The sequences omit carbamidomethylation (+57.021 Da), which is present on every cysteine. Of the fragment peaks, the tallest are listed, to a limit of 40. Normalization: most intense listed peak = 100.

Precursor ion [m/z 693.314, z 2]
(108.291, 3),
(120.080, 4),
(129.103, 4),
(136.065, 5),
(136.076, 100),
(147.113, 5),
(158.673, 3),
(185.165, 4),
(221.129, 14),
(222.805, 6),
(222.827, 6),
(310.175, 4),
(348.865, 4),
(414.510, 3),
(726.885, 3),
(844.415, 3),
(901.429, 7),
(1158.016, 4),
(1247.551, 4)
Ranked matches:
  ASYYGCFQVYK (high)
Modifications: only the fixed ones | Elemental formula: C65H88N14O18S | Calculated monoisotopic mass: 1384.6122 Da | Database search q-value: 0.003 | Measured neutral mass: 1384.613 Da
Peaks accounted for:
120.080	imm F
129.103	y1-H2O
136.076	imm Y
147.113	y1
310.175	y2
844.415	y6
901.429	y7

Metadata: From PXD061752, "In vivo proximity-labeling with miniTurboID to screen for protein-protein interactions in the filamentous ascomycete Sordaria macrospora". In terms of species, the sample is from Sordaria macrospora. Conditions of this sample: material: mycelium, biotin affinity-enriched proteins; medium: Biomalt maize medium. Enzyme used for proteolysis: trypsin. The mass spectrometer used for acquisition was Q Exactive HF. Fragment peaks have been charge-reduced to 1+ wherever their charge could be determined.